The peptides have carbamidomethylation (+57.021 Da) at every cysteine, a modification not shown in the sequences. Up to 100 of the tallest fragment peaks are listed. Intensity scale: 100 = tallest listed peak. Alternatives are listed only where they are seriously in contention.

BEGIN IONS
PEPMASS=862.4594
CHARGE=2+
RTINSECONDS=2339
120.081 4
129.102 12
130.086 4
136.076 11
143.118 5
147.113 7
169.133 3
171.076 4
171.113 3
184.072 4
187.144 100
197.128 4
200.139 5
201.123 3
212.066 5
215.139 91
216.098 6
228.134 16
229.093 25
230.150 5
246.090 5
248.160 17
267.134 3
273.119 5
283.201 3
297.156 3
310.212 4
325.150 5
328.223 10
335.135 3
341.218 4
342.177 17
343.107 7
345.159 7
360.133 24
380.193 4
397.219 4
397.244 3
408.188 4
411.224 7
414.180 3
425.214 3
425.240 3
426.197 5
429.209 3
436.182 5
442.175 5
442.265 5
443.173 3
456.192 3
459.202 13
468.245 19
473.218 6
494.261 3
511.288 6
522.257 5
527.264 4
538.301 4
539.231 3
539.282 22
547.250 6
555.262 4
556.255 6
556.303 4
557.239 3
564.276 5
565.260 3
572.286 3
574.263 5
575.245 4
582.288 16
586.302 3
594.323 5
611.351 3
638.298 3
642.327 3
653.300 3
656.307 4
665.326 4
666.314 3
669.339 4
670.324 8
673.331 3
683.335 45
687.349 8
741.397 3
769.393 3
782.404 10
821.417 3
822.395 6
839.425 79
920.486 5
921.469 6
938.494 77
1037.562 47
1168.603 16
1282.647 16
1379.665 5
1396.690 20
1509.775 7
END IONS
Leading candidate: TLINNMVVGVTNGYTK (confident)
Mods: none | Monoisotopic mass: 1722.8975 Da | Precursor mass error: +3.9 ppm | Matched intensity: 84% | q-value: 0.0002 | Order not fixed by the main ion series: T1-L2
Annotation: y(1)-H2O = 129.102, y(1)-NH3 = 130.086, immonium Y = 136.076, y(1) = 147.113, a(2) = 187.144, b(2)-H2O = 197.128, IN-CO internal = 200.139, VT internal = 201.123, b(2) = 215.139, TN internal = 216.098, IN internal = 228.134, NN internal = 229.093, y(2)-H2O = 230.150, NM internal = 246.090, y(2) = 248.160, TNG internal = 273.119, b(3)-H2O = 310.212, b(3) = 328.223, NGY internal = 335.135, LIN internal = 341.218, INN internal = 342.177, NMV internal = 345.159, NNM internal = 360.133, y(3) = 411.224, b(4)-NH3 = 425.240, TNGY internal = 436.182, b(4) = 442.265, NNMV internal = 459.202, y(4) = 468.245, INNM internal = 473.218, b(5)-H2O = 538.301, b(5)-NH3 = 539.282, b(5) = 556.303, y(5)-H2O = 564.276, y(5)-NH3 = 565.260, y(5) = 582.288, y(6)-H2O = 665.326, y(6)-NH3 = 666.314, b(6)-H2O = 669.339, b(6)-NH3 = 670.324, y(6) = 683.335, b(6) = 687.349, b(7)-NH3 = 769.393, y(7) = 782.404, y(8)-H2O = 821.417, y(8)-NH3 = 822.395, y(8) = 839.425, y(9)-H2O = 920.486, y(9)-NH3 = 921.469, y(9) = 938.494, y(10) = 1037.562, y(11) = 1168.603, y(12) = 1282.647, y(13)-NH3 = 1379.665, y(13) = 1396.690, y(14) = 1509.775

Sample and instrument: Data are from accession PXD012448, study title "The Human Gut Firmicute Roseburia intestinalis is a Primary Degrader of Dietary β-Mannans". Sample: Roseburia intestinalis L1-82. Sample conditions: strain: L1-82; genome: PRJNA30005; medium: YCFA with 0.5% acetylated galactoglucomannan; time: mid-exponential phase. Proteins were subjected to digestion with trypsin. MS2 spectra: HCD, acquired on Q Exactive.